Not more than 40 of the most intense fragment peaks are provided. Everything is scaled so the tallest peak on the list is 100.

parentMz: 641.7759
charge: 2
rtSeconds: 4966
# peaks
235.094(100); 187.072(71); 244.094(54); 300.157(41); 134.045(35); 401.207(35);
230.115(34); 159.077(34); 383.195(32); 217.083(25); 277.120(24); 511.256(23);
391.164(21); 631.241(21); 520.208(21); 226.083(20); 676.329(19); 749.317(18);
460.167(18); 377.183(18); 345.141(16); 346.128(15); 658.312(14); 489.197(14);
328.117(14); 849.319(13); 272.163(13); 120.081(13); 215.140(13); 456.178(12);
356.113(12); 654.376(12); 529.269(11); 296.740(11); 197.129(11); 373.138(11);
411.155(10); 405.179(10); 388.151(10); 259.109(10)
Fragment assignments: Imm-F 120.081, y1 134.045, a2 159.077, b2 187.072, int. LT-H2O 197.129, int. LT 215.140, y2-H2O 217.083, int. EN-H2O 226.083, int. TQ 230.115, y2 235.094, int. EN 244.094, int. FE-H2O 259.109, a3 272.163, int. FE 277.120, b3 300.157, int. NET 345.141, y3-H2O 346.128, int. ENE 373.138, int. TQF 377.183, b4-H2O 383.195, int. FEN 391.164, b4 401.207, int. QFE 405.179, y4-H2O 460.167, b5-H2O 511.256, int. FENE 520.208, b5 529.269, b6 676.329
Peptide matches:
1) DALTQFENETD	99%
Calculated mass: 1281.5361 Da | Mass error: +0.9 ppm | Share of listed intensity explained: 82% | Residues the ladder does not order: D1-A2, E7-E9

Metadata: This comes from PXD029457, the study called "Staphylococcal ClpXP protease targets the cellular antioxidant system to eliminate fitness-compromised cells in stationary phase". Sample: Staphylococcus aureus. Protease used: trypsin. Measurements were performed with Orbitrap Fusion Lumos as the instrument.